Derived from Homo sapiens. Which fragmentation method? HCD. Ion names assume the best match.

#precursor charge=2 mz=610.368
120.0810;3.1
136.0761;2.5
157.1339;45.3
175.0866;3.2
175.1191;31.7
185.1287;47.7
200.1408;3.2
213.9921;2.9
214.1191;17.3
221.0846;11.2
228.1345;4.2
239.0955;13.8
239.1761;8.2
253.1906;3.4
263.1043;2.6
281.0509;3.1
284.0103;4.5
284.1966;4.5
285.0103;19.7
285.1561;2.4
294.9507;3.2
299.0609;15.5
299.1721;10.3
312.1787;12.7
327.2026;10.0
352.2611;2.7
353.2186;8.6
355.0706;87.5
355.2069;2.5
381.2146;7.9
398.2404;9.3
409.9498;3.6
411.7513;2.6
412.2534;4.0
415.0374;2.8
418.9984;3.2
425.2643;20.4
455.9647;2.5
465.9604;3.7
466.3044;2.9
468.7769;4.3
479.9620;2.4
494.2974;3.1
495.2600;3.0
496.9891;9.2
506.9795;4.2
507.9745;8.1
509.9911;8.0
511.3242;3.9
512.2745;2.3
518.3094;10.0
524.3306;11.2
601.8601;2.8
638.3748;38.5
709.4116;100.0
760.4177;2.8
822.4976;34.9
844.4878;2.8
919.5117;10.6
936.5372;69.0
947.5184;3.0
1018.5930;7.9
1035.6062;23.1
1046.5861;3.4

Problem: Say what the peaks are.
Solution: 157.1339 is a2; 175.1191 is y1; 185.1287 is b2; 200.1408 is int NL-CO; 214.1191 is int VN; 228.1345 is int NL; 284.1966 is b3; 285.1561 is int ANV; 299.1721 is int NLA; 312.1787 is y2; 327.2026 is int LVN; 355.2069 is y6 2+; 381.2146 is b4-NH3; 398.2404 is b4; 411.7513 is y7 2+; 425.2643 is y3; 468.7769 is y8 2+; 494.2974 is b5-NH3; 511.3242 is b5; 518.3094 is y9 2+; 524.3306 is y4; 601.8601 is precursor-NH3 2+; 638.3748 is y5; 709.4116 is y6; 822.4976 is y7; 919.5117 is y8-NH3; 936.5372 is y8; 1035.6062 is y9

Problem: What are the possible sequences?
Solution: ALVNLANVLHR
Match probability: 99%
Could also be: none found

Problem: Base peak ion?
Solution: mz=709.4116; ion=y6; description=the last 6 residues (ANVLHR), charge 1+

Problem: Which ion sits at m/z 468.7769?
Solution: That peak, m/z 468.7769, is y8 2+: the last 8 residues (NLANVLHR), charge 2+.

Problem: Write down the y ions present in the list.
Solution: y1, y2, y3, y4, y5, y6, y7, y8 and y9.